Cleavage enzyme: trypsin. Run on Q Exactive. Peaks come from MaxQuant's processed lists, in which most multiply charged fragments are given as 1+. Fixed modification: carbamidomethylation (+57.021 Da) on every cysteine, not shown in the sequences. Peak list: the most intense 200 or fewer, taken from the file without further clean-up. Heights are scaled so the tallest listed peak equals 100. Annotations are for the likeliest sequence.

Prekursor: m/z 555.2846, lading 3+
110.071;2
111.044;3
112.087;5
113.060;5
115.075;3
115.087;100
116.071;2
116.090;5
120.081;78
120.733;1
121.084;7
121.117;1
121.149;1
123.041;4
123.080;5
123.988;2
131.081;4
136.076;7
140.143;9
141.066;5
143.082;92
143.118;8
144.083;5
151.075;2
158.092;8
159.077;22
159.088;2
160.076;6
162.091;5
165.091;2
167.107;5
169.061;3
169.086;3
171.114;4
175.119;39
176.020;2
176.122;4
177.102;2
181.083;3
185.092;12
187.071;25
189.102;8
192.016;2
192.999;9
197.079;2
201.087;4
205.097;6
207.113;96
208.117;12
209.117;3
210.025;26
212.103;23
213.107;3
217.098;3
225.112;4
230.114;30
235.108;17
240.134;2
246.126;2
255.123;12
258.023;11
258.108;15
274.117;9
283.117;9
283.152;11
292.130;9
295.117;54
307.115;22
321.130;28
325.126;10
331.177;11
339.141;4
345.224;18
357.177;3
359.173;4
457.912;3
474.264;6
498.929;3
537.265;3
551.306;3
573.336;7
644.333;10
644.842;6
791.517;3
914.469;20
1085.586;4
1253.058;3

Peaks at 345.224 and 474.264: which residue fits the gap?
The step is 129.040; glutamate (E) has residue mass 129.043 and matches it.

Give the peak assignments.
y1 = 175.119, y3 = 345.224, y4 = 474.264, y5 = 573.336, y10^2 = 551.306, y12^2 = 644.333, b2 = 143.082, b3 = 230.114, y1-NH3 = 158.092, y8-NH3 = 914.469, b3-H2O = 212.103, b4-H2O = 359.173, a2 = 115.087, int AS-CO = 131.081, int AS-H2O = 141.066, int AV-CO = 143.118, int AS = 159.077, int GE-H2O = 169.061, int AV = 171.114, int FG-CO = 177.102, int GE = 187.071, int EA = 201.087, int FG = 205.097, int SF-CO = 207.113, int SF-H2O = 217.098, int SF = 235.108, int GEA = 258.108, int SFG-H2O = 274.117, int SFG = 292.130, int GEAV = 357.177, imm(R-NH3) = 112.087, imm(F) = 120.081, a2 M+1 = 116.090, imm(F) M+1 = 121.084, b2 M+1 = 144.083, y1 M+1 = 176.122, int SF-CO M+1 = 208.117, int SF-CO M+2 = 209.117, b3-H2O M+1 = 213.107

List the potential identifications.
AASFGEAVSDRVEGLR [99%]

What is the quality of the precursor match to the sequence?
Calc. m/z 555.2848, error -0.3 ppm.

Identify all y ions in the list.
y1, y3, y4, y5, y10 and y12.

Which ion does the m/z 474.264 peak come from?
m/z 474.264 is identified as y4, representing the last 4 residues (EGLR), charge 1+.